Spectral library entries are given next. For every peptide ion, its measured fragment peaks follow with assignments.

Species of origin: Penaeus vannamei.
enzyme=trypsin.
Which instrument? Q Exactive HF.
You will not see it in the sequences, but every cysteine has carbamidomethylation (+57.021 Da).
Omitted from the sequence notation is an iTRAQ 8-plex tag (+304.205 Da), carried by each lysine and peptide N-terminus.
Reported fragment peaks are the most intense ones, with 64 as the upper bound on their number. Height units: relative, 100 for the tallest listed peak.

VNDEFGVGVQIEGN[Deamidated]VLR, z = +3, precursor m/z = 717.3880
101.07 [36.0] imm Q
102.06 [27.6] imm E
110.07 [31.0]
129.10 [40.9]
130.06 [25.6]
136.08 [58.7]
141.09 [23.0]
143.10 [21.3]
145.10 [28.7]
147.11 [21.4]
157.10 [37.1]
158.08 [20.0]
159.09 [36.8]
163.11 [20.1]
175.12 [67.3] y_1
183.15 [18.7]
185.09 [20.3]
185.13 [18.6]
197.13 [24.1]
201.18 [37.3]
203.18 [21.0]
205.19 [24.7]
219.19 [46.9]
221.19 [22.1]
223.20 [24.2]
228.13 [18.6]
242.15 [21.6]
243.13 [19.6]
247.11 [18.2]
250.15 [28.5]
253.08 [75.3]
305.21 [44.3]
387.27 [46.1] y_3
404.28 [61.6] b_1
418.29 [31.9]
451.31 [65.8]
456.25 [20.0] y_8-H2O++
467.76 [23.1]
486.28 [32.4]
559.32 [61.5] y_5
603.38 [53.8]
604.36 [44.0]
618.41 [20.7]
627.30 [27.3]
633.35 [39.0] b_3
662.82 [44.2]
688.36 [66.8] y_6
689.35 [25.2]
762.39 [55.5] b_4
801.45 [64.2] y_7
821.42 [36.1]
854.45 [18.5]
860.54 [29.3]
909.46 [22.2] b_5
912.49 [21.1] y_8-NH3
929.50 [51.5] y_8
934.51 [54.5]
966.47 [100.0] b_6
1047.59 [18.0]
1065.54 [23.2] b_7
1085.59 [40.4] y_10
1095.49 [20.3]
1118.62 [27.1]
1122.57 [50.6] b_8
Confidence in the match: 98%